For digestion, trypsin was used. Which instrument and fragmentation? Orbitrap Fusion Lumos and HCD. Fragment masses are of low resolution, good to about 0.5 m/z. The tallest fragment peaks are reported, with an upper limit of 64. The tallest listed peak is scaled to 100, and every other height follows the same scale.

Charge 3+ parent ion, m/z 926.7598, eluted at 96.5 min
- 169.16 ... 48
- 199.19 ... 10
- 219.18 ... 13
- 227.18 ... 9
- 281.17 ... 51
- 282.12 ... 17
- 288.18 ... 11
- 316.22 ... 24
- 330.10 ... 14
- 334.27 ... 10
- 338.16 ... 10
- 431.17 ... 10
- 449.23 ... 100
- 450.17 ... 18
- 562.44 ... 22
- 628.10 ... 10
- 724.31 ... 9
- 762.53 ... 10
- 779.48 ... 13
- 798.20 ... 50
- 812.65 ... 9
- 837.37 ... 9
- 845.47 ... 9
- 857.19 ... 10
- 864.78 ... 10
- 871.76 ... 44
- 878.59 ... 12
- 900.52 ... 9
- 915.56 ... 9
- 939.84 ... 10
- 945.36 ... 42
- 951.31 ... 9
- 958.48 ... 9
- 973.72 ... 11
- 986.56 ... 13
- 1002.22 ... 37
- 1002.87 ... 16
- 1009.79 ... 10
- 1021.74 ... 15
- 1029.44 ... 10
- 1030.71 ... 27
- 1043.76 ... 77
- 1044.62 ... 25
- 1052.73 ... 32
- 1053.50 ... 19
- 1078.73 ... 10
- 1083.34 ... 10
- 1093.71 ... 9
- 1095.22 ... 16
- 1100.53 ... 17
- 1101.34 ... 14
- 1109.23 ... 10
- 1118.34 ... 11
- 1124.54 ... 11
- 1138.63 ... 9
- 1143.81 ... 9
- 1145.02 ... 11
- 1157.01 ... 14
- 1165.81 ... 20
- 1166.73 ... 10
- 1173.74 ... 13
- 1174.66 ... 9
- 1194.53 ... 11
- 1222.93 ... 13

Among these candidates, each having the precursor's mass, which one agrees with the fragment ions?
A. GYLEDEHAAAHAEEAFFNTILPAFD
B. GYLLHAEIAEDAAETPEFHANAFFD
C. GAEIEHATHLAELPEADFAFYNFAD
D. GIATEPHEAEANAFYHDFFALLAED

GYLEDEHAAAHAEEAFFNTILPAFD (A). Count the b and y ions that match: 17 for A, 7 for B, 3 for C and 5 for D.

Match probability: 99%
Fragment matches: y2 (281.17), y4 (449.23), y5 (562.44), b3 (334.27), b8 (915.56), b9 (986.56), b11 (1194.53), b14 2+ (762.53), b15 2+ (798.20), b16 2+ (871.76), b17 2+ (945.36), b18 2+ (1002.22), b19 2+ (1052.73), b20 2+ (1109.23), b21 2+ (1165.81), y4-H2O (431.17), b3-H2O (316.22), b19-H2O 2+ (1043.76), y4 iso1 (450.17)